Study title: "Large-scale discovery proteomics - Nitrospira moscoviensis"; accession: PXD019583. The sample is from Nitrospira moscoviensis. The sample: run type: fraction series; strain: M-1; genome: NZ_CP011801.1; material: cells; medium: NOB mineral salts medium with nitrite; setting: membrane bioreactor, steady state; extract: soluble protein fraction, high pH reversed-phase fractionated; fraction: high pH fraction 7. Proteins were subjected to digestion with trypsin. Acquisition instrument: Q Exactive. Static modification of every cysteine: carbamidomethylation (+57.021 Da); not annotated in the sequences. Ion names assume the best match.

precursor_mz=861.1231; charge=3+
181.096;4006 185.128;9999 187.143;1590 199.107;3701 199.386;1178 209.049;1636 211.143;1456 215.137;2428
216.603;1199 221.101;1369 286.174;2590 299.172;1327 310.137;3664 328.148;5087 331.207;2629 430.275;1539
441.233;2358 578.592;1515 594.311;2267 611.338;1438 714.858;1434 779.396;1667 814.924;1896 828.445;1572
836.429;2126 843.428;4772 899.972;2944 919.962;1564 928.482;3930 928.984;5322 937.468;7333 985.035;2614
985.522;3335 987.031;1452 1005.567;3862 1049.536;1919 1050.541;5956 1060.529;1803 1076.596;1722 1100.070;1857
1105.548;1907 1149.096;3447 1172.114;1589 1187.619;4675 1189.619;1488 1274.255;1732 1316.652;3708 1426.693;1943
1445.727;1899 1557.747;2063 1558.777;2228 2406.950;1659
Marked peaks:
185.128: b(2)
937.468: y(8)
1050.541: y(9)
928.984: y(17)(2+) 13C
328.148: PTE internal
843.428: y(15)(2+)
1187.619: y(10)
181.096: TP-H2O internal
928.482: y(17)(2+)
1316.652: y(11)
199.107: TP internal
310.137: PTE-H2O internal
899.972: y(16)(2+)
331.207: y(3)
985.035: y(18)(2+)
286.174: b(3)
215.137: IT internal
441.233: PTEL internal
594.311: y(10)(2+)
836.429: y(7)
1426.693: y(12)-H2O
1049.536: y(19)(2+)
814.924: y(14)(2+)
1100.070: y(20)(2+)
779.396: y(13)(2+)
187.143: IT-CO internal
919.962: y(17)-NH3(2+)
430.275: y(4)
611.338: PTELGI internal
299.172: GIGA internal
Best hit: AITPTELGIGALQEHLTNYEVGVR
Confidence: 99%
Alternatives: none in contention
Modifications: none
Monoisotopic mass: 2580.3548 Da
Mass error: -2.8 ppm
Share of listed intensity explained: 70%
Bonds covered: 17 of 23
Taxon: Nitrospira moscoviensis
Measured neutral mass: 2580.347 Da